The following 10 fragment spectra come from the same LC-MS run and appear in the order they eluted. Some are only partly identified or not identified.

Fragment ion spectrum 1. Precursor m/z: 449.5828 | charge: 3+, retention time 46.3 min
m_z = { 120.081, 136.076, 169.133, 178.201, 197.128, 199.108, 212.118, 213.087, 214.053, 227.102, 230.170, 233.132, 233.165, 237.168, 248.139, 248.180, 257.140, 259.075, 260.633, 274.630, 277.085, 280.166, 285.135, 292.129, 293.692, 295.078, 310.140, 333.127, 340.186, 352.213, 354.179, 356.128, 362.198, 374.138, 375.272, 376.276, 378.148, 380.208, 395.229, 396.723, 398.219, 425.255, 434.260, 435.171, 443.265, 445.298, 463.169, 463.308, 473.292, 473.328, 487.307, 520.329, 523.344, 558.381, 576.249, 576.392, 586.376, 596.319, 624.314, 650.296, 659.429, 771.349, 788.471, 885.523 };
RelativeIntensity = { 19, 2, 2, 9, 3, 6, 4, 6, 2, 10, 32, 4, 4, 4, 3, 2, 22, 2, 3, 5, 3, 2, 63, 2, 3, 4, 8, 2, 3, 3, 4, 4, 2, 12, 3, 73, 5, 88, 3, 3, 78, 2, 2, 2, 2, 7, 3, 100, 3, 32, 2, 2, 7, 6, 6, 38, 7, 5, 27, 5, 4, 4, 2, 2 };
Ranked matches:
#1 HFLPEM(ox)LSK(tmt), 99%
Marked peaks: y(1) (376.276), y(2) (463.308), y(3) (576.392), b(2) (285.135), b(3) (398.219), b(4)²⁺ (248.139), b(5) (624.314), b(6) (771.349), y(2)-H2O (445.298), y(3)-H2O (558.381), y(4)-CH4SO (659.429), y(5)-CH4SO (788.471), y(6)-CH4SO (885.523), b(3)-H2O (380.208), a(2) (257.140), a(5) (596.319), internal-PE-CO (199.108), internal-PE (227.102), internal-EM(ox)-H2O (259.075), internal-EM(ox) (277.085), internal-LPE (340.186), internal-PEM(ox)-H2O (356.128), internal-PEM(ox) (374.138), imm(F) (120.081), intact tag (230.170)

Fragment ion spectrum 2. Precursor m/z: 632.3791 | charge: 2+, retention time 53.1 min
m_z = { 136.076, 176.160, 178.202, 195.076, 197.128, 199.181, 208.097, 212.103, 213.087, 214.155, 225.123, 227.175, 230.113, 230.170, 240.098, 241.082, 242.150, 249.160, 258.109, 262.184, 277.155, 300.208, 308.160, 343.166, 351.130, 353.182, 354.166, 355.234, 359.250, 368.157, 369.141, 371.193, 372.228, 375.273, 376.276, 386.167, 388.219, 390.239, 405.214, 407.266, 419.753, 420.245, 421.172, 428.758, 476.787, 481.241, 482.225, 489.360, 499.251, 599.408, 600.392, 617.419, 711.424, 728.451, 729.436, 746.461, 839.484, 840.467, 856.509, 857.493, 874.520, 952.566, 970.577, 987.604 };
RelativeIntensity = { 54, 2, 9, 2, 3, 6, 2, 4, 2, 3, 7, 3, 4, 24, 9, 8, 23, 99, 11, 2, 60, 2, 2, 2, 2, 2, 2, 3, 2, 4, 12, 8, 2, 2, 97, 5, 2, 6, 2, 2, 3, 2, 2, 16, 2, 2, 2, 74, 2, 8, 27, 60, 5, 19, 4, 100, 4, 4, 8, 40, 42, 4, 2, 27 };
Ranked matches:
#1 YLLQEQLK(tmt), 99%
Marked peaks: y(1) (376.276), y(2) (489.360), y(3) (617.419), y(4) (746.461), y(5) (874.520), y(6) (987.604), b(2) (277.155), b(3) (390.239), y(1)-NH3 (359.250), y(3)-H2O (599.408), y(3)-NH3 (600.392), y(4)-H2O (728.451), y(4)-NH3 (729.436), y(5)-H2O (856.509), y(5)-NH3 (857.493), y(5)-H2O²⁺ (428.758), y(6)-NH3 (970.577), b(3)-H2O (372.228), a(2) (249.160), internal-LL-CO (199.181), internal-LQ-CO (214.155), internal-LL (227.175), internal-QE-CO (230.113), internal-QE-H2O (240.098), internal-LQ (242.150), internal-QE (258.109), internal-LQE-H2O (353.182), internal-LLQ (355.234), internal-QEQ-H2O (368.157), internal-LQE (371.193), internal-QEQ (386.167), internal-LQEQ (499.251), imm(Y) (136.076), intact tag (230.170)

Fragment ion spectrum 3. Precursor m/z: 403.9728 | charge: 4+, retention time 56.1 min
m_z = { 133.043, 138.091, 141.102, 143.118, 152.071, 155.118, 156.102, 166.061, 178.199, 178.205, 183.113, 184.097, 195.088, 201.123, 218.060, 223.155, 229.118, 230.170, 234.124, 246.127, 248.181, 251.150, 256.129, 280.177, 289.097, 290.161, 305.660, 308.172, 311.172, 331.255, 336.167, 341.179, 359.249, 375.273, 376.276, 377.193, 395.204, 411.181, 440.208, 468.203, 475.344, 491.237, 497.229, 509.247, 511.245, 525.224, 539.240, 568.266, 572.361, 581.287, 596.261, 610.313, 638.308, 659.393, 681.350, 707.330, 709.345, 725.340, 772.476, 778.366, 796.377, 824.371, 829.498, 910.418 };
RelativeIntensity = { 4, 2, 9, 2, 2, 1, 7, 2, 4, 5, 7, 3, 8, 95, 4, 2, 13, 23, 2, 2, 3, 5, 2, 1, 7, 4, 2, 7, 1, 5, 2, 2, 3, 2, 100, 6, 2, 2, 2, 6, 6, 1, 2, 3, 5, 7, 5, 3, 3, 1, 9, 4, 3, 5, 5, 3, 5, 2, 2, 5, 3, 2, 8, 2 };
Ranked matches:
#1 DLAGC(cam)IHGLSNVK(tmt), 55%
#2 another sequence or form, 45%
Marked peaks: y(1) (376.276), y(2) (475.344), b(2) (229.118), b(8) (824.371), y(1)-NH3 (359.249), y(3)-NH3 (572.361), y(4)-NH3 (659.393), y(5)-NH3 (772.476), y(6)-NH3 (829.498), a(2) (201.123), a(8) (796.377), internal-HG (195.088), internal-GC(cam) (218.060), internal-IH-CO (223.155), internal-IH (251.150), internal-AGC(cam) (289.097), internal-IHG (308.172), internal-HGLS (395.204), internal-C(cam)IH (411.181), internal-GC(cam)IH (468.203), imm(C(cam)) (133.043), intact tag (230.170)

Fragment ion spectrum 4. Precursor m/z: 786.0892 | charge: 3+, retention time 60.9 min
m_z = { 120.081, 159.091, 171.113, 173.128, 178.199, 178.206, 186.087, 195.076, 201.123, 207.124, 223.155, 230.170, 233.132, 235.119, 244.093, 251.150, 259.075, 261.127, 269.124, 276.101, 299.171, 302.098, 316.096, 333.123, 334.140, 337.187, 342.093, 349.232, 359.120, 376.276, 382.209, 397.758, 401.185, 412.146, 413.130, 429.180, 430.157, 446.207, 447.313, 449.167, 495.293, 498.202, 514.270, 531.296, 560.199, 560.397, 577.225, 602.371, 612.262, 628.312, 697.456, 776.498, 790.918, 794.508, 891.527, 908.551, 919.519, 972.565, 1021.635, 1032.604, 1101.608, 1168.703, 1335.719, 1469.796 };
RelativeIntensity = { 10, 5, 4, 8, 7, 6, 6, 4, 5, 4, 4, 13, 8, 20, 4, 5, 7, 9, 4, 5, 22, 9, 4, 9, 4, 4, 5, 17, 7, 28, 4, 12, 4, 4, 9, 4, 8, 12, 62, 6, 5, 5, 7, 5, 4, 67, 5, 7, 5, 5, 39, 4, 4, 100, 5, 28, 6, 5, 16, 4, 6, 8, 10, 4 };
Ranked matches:
#1 LGQM(ox)LSIQDDAFINPHLAK(tmt), 99%
Marked peaks: y(1) (376.276), y(2) (447.313), y(3) (560.397), y(4) (697.456), y(4)²⁺ (349.232), y(5) (794.508), y(5)²⁺ (397.758), y(6) (908.551), y(7) (1021.635), y(8) (1168.703), y(11) (1469.796), b(2) (171.113), b(3) (299.171), b(4) (446.207), y(6)-NH3 (891.527), y(12)-NH3²⁺ (790.918), b(4)-CH4SO (382.209), b(4)-NH3 (429.180), b(5)-CH4SO (495.293), b(6)-H2O (628.312), internal-LS-CO (173.128), internal-GQ (186.087), internal-LS (201.123), internal-PH-CO (207.124), internal-HL-CO (223.155), internal-M(ox)L-CO (233.132), internal-PH (235.119), internal-QD (244.093), internal-HL (251.150), internal-M(ox)L (261.127), internal-QM(ox) (276.101), internal-DDA (302.098), internal-GQM(ox) (333.123), internal-DAF (334.140), internal-QDD (359.120), internal-QDDA (430.157), internal-DDAF (449.167), imm(F) (120.081), intact tag (230.170)

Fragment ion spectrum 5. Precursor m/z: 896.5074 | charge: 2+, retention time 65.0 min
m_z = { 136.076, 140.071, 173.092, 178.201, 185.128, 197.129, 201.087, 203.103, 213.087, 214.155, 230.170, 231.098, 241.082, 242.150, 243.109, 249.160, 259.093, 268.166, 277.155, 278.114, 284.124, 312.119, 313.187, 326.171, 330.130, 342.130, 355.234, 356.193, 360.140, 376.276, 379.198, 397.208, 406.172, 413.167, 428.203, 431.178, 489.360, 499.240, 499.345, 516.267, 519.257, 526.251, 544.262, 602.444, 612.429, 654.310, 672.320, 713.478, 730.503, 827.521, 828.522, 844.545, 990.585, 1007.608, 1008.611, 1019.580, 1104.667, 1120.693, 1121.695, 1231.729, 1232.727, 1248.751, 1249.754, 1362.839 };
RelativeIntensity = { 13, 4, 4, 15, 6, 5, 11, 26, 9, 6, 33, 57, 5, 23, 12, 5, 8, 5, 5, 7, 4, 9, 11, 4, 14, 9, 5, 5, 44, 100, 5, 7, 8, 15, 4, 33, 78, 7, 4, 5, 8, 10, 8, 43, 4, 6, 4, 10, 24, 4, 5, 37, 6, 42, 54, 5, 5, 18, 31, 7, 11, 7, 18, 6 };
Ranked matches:
#1 TEEALQLYNQIIK(tmt), 99%
Marked peaks: y(1) (376.276), y(2) (489.360), y(3) (602.444), y(4) (730.503), y(5) (844.545), y(6) (1007.608), y(7) (1120.693), y(8) (1248.751), b(2) (231.098), b(3) (360.140), b(4) (431.178), b(5) (544.262), b(6) (672.320), y(4)-NH3 (713.478), y(5)-NH3 (827.521), y(6)-NH3 (990.585), y(8)-NH3 (1231.729), b(2)-H2O (213.087), b(3)-H2O (342.130), b(4)-H2O (413.167), b(5)-H2O (526.251), b(6)-H2O (654.310), a(2) (203.103), a(5) (516.267), internal-EA-CO (173.092), internal-AL (185.128), internal-EA (201.087), internal-LQ-CO (214.155), internal-EE-H2O (241.082), internal-LQ (242.150), internal-NQ (243.109), internal-LY-CO (249.160), internal-EE (259.093), internal-LY (277.155), internal-YN (278.114), internal-EEA-H2O (312.119), internal-ALQ (313.187), internal-EEA (330.130), internal-LQL (355.234), internal-NQI (356.193), internal-YNQ (406.172), internal-QLYN (519.257), imm(Y) (136.076), intact tag (230.170)

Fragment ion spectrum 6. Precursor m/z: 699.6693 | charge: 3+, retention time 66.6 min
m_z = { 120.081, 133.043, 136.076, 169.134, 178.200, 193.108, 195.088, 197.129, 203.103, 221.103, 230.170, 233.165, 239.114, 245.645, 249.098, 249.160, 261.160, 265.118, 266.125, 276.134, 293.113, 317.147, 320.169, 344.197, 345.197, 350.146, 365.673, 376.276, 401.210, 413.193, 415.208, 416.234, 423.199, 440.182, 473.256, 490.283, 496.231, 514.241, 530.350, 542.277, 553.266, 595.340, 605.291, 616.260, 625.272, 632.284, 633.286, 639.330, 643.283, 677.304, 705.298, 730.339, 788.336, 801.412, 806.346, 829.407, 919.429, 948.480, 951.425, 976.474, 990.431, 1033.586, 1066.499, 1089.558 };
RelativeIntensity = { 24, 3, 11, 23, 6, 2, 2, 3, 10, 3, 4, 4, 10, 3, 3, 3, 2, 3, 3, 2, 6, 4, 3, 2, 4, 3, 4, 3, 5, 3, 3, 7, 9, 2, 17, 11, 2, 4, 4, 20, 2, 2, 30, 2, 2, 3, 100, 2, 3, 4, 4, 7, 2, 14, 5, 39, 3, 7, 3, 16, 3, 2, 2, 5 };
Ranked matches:
#1 (tmt)-DAGC(cam)PVFLYEFQHTPS, 98%
Marked peaks: y(2) (203.103), b(1) (345.197), b(2) (416.234), b(3) (473.256), b(4) (633.286), b(5) (730.339), b(6) (829.407), b(7) (976.474), b(8) (1089.558), y(4)-H2O (423.199), y(5)-H2O²⁺ (276.134), y(8)-H2O (990.431), a(4) (605.291), a(6) (801.412), a(7) (948.480), internal-PV-CO (169.134), internal-PV (197.129), internal-HT-H2O (221.103), internal-FL-CO (233.165), internal-HT (239.114), internal-FL (261.160), internal-YE-CO (265.118), internal-QH (266.125), internal-YE (293.113), internal-PVF (344.197), internal-FQH (413.193), internal-YEF (440.182), internal-FQHT (514.241), internal-FLYE (553.266), imm(F) (120.081), imm(C(cam)) (133.043), imm(Y) (136.076), intact tag (230.170)

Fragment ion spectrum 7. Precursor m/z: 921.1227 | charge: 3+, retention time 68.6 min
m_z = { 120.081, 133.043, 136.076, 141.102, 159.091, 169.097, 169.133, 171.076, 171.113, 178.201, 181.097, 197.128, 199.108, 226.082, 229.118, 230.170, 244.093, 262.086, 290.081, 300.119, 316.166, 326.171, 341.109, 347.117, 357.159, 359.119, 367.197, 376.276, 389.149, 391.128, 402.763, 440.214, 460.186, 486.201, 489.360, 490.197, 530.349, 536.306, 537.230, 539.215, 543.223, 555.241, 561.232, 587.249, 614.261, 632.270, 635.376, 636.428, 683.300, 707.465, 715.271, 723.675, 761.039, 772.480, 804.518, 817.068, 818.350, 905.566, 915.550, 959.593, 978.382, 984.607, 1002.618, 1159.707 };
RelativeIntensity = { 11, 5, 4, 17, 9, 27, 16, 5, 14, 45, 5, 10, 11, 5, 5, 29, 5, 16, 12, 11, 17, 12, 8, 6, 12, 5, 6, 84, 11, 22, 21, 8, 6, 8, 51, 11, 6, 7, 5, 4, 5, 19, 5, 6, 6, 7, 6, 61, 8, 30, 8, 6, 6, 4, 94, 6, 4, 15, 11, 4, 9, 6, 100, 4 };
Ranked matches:
#1 TC(cam)EVAAWC(cam)PVENDAGVPTPAFLK(tmt), 99%
Marked peaks: y(1) (376.276), y(2) (489.360), y(3) (636.428), y(4) (707.465), y(5) (804.518), y(5)²⁺ (402.763), y(6) (905.566), y(7) (1002.618), b(2) (262.086), b(3) (391.128), b(4) (490.197), b(5) (561.232), b(6) (632.270), b(7) (818.350), b(8) (978.382), y(7)-H2O (984.607), b(5)-H2O (543.223), b(6)-H2O (614.261), internal-PA-CO (141.102), internal-PA (169.097), internal-PV-CO (169.133), internal-VA (171.113), internal-PT-H2O (181.097), internal-PV (197.128), internal-PT (199.108), internal-EN-H2O (226.082), internal-EV (229.118), internal-EN (244.093), internal-C(cam)E (290.081), internal-PAF (316.166), internal-PVE (326.171), internal-END-H2O (341.109), internal-WC(cam) (347.117), internal-C(cam)PV (357.159), internal-END (359.119), internal-PTPA (367.197), internal-C(cam)EV (389.149), internal-PVEN (440.214), internal-C(cam)EVA (460.186), internal-C(cam)PVE (486.201), internal-PVEND (555.241), imm(F) (120.081), imm(C(cam)) (133.043), imm(W) (159.091), intact tag (230.170)

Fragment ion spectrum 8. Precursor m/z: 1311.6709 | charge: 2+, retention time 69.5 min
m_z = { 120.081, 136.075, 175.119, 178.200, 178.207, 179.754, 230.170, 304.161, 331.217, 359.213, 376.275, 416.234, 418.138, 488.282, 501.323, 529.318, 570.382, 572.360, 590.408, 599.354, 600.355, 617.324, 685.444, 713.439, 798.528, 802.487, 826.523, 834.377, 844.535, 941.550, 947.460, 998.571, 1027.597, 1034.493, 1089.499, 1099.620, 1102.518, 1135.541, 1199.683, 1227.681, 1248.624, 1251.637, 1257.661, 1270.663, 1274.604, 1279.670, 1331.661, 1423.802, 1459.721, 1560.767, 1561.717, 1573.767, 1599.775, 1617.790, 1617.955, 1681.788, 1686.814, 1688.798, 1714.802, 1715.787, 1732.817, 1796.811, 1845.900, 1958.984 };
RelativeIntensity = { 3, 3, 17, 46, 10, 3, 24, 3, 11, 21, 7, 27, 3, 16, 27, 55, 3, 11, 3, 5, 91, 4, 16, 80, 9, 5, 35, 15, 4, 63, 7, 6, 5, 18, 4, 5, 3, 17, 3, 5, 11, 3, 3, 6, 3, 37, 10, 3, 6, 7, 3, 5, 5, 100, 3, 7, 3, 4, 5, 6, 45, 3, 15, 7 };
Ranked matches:
#1 (tmt)-EGLALIN(deam)GTQM(ox)ITSLGC(cam)EALER, 99%
Marked peaks: y(1) (175.119), y(2) (304.161), y(4) (488.282), y(5) (617.324), y(7) (834.377), y(8) (947.460), y(9) (1034.493), y(10) (1135.541), y(11) (1248.624), y(15) (1681.788), y(16) (1796.811), b(1) (359.213), b(2) (416.234), b(3) (529.318), b(4) (600.355), b(5) (713.439), b(6) (826.523), b(7) (941.550), b(8) (998.571), b(9) (1099.620), b(10) (1227.681), y(12)-CH4SO (1331.661), y(13)-CH4SO (1459.721), y(14)-CH4SO (1560.767), y(15)-CH4SO (1617.790), y(16)-CH4SO (1732.817), y(17)-CH4SO (1845.900), y(18)-CH4SO (1958.984), b(12)-CH4SO (1423.802), a(1) (331.217), a(3) (501.323), a(4) (572.360), a(5) (685.444), a(6) (798.528), a(10) (1199.683), precursor-CH4SO²⁺ (1279.670), internal-GC(cam)EA (418.138), intact tag (230.170)

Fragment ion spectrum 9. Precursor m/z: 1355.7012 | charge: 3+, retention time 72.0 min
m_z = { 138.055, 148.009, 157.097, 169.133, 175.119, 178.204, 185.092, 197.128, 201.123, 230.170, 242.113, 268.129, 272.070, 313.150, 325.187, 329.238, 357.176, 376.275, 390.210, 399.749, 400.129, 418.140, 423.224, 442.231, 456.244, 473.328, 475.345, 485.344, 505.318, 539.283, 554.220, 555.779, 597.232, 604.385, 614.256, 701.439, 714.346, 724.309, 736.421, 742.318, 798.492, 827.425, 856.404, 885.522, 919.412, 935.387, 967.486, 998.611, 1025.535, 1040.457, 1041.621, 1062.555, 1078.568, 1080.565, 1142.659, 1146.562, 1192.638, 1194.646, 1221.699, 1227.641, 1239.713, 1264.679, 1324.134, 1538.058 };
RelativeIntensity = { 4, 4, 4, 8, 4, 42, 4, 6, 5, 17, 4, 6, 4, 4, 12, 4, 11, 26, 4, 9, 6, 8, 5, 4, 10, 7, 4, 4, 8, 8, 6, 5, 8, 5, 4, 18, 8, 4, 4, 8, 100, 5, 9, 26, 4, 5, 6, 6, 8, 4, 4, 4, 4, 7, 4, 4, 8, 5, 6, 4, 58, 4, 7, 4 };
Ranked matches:
#1 QC(cam)EPVQPVTTWEIASLPSTAVTSETLPGSLSPPVEK(tmt), 90%
Marked peaks: y(1) (376.275), y(2) (505.318), y(3) (604.385), y(4) (701.439), y(5) (798.492), y(5)²⁺ (399.749), y(6) (885.522), y(7) (998.611), y(9) (1142.659), y(10) (1239.713), b(3) (418.140), b(5) (614.256), b(6) (742.318), y(10)-H2O (1221.699), b(2)-NH3 (272.070), b(3)-H2O (400.129), b(5)-NH3 (597.232), b(6)-H2O (724.309), internal-PS-CO (157.097), internal-PV-CO (169.133), internal-PS (185.092), internal-PV (197.128), internal-VT (201.123), internal-PGS (242.113), internal-PVQ (325.187), internal-PSTA (357.176), internal-PPVE (423.224), internal-PGSLS (442.231), internal-PSTAV (456.244), internal-PGSLSP (539.283), internal-PVTTWE (714.346), intact tag (230.170)

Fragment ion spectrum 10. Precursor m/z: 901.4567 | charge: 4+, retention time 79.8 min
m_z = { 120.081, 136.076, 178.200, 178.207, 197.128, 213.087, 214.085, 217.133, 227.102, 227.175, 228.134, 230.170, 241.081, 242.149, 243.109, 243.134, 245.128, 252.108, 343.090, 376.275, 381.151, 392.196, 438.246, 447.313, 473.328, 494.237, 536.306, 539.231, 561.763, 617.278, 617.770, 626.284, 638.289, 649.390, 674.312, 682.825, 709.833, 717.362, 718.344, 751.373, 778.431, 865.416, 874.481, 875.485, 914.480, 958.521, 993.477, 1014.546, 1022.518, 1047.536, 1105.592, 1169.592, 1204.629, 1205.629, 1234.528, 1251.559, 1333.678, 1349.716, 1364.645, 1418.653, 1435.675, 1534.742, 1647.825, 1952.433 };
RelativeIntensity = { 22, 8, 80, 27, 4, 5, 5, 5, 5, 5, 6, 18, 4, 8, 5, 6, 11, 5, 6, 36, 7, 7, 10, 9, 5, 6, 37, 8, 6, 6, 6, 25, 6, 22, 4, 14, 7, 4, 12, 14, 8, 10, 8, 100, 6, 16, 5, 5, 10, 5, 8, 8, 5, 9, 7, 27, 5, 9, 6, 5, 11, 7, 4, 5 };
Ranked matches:
#1 NHELSGLNQEELAVLLVQSDPFFM(ox)PEIC(cam)K(tmt), 99%
Marked peaks: y(1) (376.275), y(2) (536.306), y(3) (649.390), y(4) (778.431), y(5) (875.485), y(5)²⁺ (438.246), y(6) (1022.518), y(7) (1169.592), b(2) (252.108), b(3) (381.151), b(4) (494.237), b(6) (638.289), b(7) (751.373), b(8) (865.416), b(9) (993.477), b(10)²⁺ (561.763), b(11) (1251.559), b(11)²⁺ (626.284), b(12) (1364.645), b(12)²⁺ (682.825), b(13) (1435.675), b(13)²⁺ (718.344), b(14) (1534.742), b(15) (1647.825), y(6)-CH4SO (958.521), y(7)-CH4SO (1105.592), y(9)-CH4SO (1349.716), b(11)-NH3 (1234.528), b(11)-H2O²⁺ (617.278), b(11)-NH3²⁺ (617.770), b(12)-NH3²⁺ (674.312), b(13)-NH3 (1418.653), b(13)-NH3²⁺ (709.833), internal-DP (213.087), internal-PF-CO (217.133), internal-PE (227.102), internal-LL (227.175), internal-LN (228.134), internal-NQ (243.109), internal-EL (243.134), internal-PF (245.128), internal-PFF (392.196), internal-PFFM(ox) (539.231), imm(F) (120.081), intact tag (230.170)

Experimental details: Sampled organism(s): Mus musculus. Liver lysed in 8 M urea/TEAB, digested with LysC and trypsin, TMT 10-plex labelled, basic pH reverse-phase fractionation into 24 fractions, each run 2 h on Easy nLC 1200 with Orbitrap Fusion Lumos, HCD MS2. Sample conditions: run type: fraction series; material: liver; genotype: Hlcs floxed; time: 24 h fasted; tmt mix: eGFP-injected control and iCre-injected Hlcs liver knockout; fraction: 13. Enzyme: trypsin. Data were collected with HCD fragmentation on Orbitrap Fusion Lumos.